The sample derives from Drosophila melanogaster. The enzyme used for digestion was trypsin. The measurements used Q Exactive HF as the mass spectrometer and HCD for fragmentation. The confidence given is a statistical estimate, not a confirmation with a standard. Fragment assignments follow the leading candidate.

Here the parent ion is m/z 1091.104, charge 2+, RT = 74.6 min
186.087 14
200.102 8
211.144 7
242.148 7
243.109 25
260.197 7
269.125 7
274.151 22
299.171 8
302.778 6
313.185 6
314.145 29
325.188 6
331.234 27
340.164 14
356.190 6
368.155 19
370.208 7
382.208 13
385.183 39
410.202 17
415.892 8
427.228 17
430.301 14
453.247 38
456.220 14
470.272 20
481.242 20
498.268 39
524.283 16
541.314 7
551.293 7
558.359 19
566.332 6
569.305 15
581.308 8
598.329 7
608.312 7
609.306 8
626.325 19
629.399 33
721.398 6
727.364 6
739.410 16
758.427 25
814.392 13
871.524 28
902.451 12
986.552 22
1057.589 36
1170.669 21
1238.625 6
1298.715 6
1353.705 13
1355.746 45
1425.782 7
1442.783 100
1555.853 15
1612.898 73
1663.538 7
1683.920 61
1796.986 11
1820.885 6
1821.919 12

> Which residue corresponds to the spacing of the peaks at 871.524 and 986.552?
They sit 115.028 apart, and that matches aspartate (D) (residue mass 115.027).

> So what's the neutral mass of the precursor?
That works out to 2180.193 Da: (m/z − 1.00728) × 2.

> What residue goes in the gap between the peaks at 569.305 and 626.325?
The gap equals 57.020 and corresponds to glycine (G), which has a residue mass of 57.021.

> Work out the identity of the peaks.
mz,ion
260.197,y2
331.234,y3
430.301,y4
558.359,y5
629.399,y6
758.427,y7
871.524,y8
986.552,y9
1057.589,y10
1170.669,y11
1298.715,y12
1355.746,y13
1442.783,y14
1555.853,y15
1612.898,y16
1683.920,y17
1796.986,y18
200.102,b3
385.183,b5
498.268,b6
569.305,b7
626.325,b8
739.410,b9
368.155,b5-NH3
481.242,b6-NH3
551.293,b7-H2O
608.312,b8-H2O
609.306,b8-NH3
721.398,b9-H2O
470.272,a6
598.329,a8
186.087,int(GQ)
242.148,int(QI)
243.109,int(GGQ)
299.171,int(GQI)
313.185,int(QIA)
314.145,int(AGGQ)
356.190,int(GGQI)
370.208,int(GQIA)

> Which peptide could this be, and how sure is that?
1. AAGGQIAGISGQLADLEAQVALK - 99%